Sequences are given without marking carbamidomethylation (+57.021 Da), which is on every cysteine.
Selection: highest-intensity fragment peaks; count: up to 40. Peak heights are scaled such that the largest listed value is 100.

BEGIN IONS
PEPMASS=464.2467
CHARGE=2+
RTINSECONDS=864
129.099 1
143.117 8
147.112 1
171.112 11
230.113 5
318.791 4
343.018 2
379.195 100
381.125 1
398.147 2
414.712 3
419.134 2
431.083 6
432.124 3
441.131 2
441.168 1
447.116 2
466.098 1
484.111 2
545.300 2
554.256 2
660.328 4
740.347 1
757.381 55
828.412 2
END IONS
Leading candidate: VAPDNNIGK (0.99)
Modifications: none; Formula: C39H66N12O14; Explained intensity: 85%; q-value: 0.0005; Precursor neutral mass: 926.479 Da; Stretches of unproven order: N5-G8
Identified fragments: 147.112 y1+; 545.300 y5+; 660.328 y6+; 757.381 y7+; 379.195 y7++; 828.412 y8+; 414.712 y8++; 171.112 b2+; 143.117 a2+; 441.168 int. PDNN; 554.256 int. PDNNI

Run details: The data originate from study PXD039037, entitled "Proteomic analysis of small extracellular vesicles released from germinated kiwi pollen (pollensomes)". The analysed material came from Actinidia chinensis. Sample conditions: material: extracellular vesicles from pollen; treatment: germinated pollen; medium: germination medium (10% sucrose, boric acid, calcium nitrate). Proteins were subjected to digestion with trypsin. Acquisition instrument: TripleTOF 6600.